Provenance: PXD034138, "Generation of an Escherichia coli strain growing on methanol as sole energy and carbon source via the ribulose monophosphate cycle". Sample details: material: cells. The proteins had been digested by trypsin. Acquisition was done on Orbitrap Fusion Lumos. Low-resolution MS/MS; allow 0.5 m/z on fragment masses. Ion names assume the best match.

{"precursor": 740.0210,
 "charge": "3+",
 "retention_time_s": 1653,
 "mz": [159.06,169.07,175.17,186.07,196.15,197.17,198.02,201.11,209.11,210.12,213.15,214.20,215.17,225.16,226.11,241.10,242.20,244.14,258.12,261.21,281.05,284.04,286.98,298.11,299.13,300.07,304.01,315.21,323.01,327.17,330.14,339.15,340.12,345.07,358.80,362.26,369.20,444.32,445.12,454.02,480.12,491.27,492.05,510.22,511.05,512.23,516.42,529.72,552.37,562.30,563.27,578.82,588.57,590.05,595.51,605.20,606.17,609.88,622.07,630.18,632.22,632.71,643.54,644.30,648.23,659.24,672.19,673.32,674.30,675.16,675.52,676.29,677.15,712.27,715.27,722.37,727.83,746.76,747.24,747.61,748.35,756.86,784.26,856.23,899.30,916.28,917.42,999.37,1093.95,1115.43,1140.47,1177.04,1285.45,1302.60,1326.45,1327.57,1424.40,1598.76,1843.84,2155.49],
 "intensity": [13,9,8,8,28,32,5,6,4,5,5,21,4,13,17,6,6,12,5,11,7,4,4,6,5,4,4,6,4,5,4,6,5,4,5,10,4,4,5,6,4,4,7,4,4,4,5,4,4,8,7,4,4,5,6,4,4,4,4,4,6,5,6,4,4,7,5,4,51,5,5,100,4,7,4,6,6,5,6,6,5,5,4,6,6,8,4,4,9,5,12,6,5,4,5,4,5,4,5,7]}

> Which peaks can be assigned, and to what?
y2 261.21
y3 362.26
y4 491.27
y5 562.30
b2 242.20
y2-NH3 244.14
b2-NH3 225.16
b3-H2O 339.15
b10-NH3 1140.47
a2 214.20
immonium W 159.06

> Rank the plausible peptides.
QLDNGQSREEWKGQAETNK - high

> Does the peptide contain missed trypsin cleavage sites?
2; cleavage was missed after R8 and K12.